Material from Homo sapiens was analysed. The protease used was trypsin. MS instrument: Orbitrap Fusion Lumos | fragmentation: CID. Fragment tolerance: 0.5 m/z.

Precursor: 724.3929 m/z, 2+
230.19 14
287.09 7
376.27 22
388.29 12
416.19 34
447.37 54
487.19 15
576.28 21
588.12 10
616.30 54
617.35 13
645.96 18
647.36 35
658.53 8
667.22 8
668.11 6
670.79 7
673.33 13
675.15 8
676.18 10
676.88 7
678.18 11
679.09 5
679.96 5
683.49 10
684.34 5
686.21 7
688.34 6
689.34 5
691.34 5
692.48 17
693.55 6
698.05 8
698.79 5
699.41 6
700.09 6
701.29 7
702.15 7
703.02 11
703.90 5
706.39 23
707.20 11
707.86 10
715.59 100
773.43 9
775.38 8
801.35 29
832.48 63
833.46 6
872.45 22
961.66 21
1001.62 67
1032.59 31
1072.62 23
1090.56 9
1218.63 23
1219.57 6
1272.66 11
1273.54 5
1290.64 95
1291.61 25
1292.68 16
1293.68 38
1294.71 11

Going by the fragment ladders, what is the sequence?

The precursor ion at m/z 724.3929 carries charge 2+, so its neutral mass is 1446.771 Da.

The y ladder begins at 19.018 (water plus a proton) and is read from the C-terminus:
y1 376.27: +357.25 = K(+229.16)
y2 447.37: +71.10 = A
y3 576.28: +128.91 = E
y4 647.36: +71.08 = A
y5 775.38: +128.02 = Q
y6 832.48: +57.10 = G
y7 961.66: +129.18 = E
y8 1032.59: +70.93 = A
Remainder from the last y ion to MH+: 415.19 = a mass that would fit W, or A + D, or E + G, or S + V, after taking off the terminal +229.16

b series from the N-terminal end, starting value H+ (1.007):
b1 287.09: +286.08 = G with the terminal +229.16
b2 416.19: +129.10 = E
b3 487.19: +71.00 = A
b4 616.30: +129.11 = E
b5 673.33: +57.03 = G
b6 801.35: +128.02 = Q
b7 872.45: +71.10 = A
b8 1001.62: +129.17 = E
b9 1072.62: +71.00 = A
End of the b ladder to MH+ - H2O: 357.15 = K(+229.16)

Matched to (tmt)-GEAEGQAEAK(tmt), 1446.772 Da calc.

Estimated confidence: 99%
Matched peaks: b1 = 287.09 | y1 = 376.27 | a2 or y5^2+ = 388.29 | b2 = 416.19 | y2 = 447.37 | b3 = 487.19 | y3 = 576.28 | b4 = 616.30 | b4 isotope = 617.35 | y4 = 647.36 | b5 = 673.33 | parent-18^2+ = 715.59 | a6 = 773.43 | y5 = 775.38 | b6 = 801.35 | y6 = 832.48 | y6 isotope = 833.46 | b7 = 872.45 | y7 = 961.66 | b8 = 1001.62 | y8 = 1032.59 | b9 = 1072.62